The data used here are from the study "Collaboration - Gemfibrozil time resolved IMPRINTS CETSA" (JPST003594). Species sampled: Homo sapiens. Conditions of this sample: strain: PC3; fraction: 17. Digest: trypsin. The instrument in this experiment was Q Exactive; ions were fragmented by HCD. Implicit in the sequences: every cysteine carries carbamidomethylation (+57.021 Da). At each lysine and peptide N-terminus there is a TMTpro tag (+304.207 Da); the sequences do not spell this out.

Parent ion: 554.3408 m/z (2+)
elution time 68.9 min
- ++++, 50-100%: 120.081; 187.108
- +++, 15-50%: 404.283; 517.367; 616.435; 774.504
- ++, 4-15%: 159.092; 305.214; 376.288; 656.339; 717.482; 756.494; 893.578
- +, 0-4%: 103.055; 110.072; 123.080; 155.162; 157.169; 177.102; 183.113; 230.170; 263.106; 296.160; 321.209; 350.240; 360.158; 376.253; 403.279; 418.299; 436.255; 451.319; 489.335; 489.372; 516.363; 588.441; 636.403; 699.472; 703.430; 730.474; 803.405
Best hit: VLVTGFPA
Est. probability: 99%
Alternatives: none
Explained intensity: 81%; Bond coverage: 6 of 7; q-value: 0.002; Protein's organism: Homo sapiens; Measured neutral mass: 1106.667 Da; Peptide ends: one end was not made by the enzyme
Peak labels: y2 at 187.108, imm(F) at 120.081, b2 at 517.367, b1 at 404.283, b3 at 616.435, b5 at 774.504, a1 at 376.288, b4 at 717.482, intact tag at 305.214, b5-H2O at 756.494, a3 at 588.441, a2 at 489.372, b4-H2O at 699.472